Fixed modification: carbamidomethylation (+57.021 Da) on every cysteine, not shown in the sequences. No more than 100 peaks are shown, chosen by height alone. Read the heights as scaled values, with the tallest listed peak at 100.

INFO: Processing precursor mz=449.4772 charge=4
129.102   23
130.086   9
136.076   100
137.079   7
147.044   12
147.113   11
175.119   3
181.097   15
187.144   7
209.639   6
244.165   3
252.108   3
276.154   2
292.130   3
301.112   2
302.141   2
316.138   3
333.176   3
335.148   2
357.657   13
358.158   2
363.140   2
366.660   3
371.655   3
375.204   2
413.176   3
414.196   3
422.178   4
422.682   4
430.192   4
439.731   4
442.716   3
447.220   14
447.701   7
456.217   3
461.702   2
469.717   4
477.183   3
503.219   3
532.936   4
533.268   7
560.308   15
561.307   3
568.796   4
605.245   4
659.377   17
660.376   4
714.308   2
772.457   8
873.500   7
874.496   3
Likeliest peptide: YQGGHNAGHTLVINGEK - 0.99
Modifications: none; Calculated monoisotopic mass: 1793.8809 Da; Intensity explained: 65%; Bond coverage: 9 of 16; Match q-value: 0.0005; Measured neutral mass: 1793.880 Da; Residues whose order the peaks leave open: Y1-Q2, G3-H9
Fragment annotation:
129.102	y1-H2O
130.086	y1-NH3
136.076	Y immonium
137.079	Y immonium 13C
147.113	y1
252.108	internal-HN
276.154	y2
292.130	b2
301.112	internal-NGE
333.176	y3
414.196	internal-INGE
430.192	y4-NH3
447.220	y4
461.702	b9++
503.219	b10-H2O++
560.308	y5
561.307	y5 13C
659.377	y6
660.376	y6 13C
772.457	y7
873.500	y8
874.496	y8 13C

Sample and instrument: Digestion of the proteins employed trypsin. The instrument in this experiment was Q Exactive; ions were fragmented by HCD.